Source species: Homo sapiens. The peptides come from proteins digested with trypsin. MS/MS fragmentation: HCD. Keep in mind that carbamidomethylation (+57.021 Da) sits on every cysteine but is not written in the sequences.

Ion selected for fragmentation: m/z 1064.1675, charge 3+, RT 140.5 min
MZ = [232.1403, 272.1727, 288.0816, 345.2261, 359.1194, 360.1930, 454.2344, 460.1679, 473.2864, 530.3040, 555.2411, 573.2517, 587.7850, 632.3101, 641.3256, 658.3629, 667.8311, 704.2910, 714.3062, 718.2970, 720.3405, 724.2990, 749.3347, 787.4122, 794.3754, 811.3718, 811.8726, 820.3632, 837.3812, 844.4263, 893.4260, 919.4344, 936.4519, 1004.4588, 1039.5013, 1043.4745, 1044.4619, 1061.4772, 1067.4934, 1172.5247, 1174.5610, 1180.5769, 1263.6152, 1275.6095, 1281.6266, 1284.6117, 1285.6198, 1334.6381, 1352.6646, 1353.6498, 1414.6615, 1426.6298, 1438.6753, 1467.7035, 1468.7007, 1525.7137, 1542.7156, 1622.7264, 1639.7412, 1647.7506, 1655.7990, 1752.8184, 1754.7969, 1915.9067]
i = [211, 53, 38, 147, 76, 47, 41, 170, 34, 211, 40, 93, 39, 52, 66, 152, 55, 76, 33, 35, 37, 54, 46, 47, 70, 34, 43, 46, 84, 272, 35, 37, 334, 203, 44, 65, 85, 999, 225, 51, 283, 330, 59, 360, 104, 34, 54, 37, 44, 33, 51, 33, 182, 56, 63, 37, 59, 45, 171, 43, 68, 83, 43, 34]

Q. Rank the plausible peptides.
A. [Carbamyl]-VASGNDHLVMLTADGDLYTLGCGEQGQLGR, probability 0.99

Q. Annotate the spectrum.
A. 1061.4772: y10, 1275.6095: y12, 936.4519: b9, 1180.5769: b11, 1174.5610: y11, 844.4263: y8, 1067.4934: b10, 232.1403: y2, 530.3040: y5, 1004.4588: y9, 1438.6753: y13, 1639.7412: b16, 658.3629: y6, 345.2261: y3, 1281.6266: b12, 1044.4619: y10-NH3, 837.3812: b8, 1752.8184: b17, 359.1194: int(ADGD), 1043.4745: y10-H2O, 1468.7007: b14+i, 1263.6152: b12-H2O, 1467.7035: b14, 667.8311: b13-H2O^2, 724.2990: b7, 632.3101: b12-H2O^2, 787.4122: y7, 820.3632: b16^2, 1622.7264: b16-NH3, 1352.6646: b13, 1039.5013: a10, 811.8726: b16-H2O^2+i, 587.7850: y11^2, 288.0816: int(DGD), 919.4344: b9-NH3, 1334.6381: b13-H2O, 811.3718: b16-H2O^2, 473.2864: y4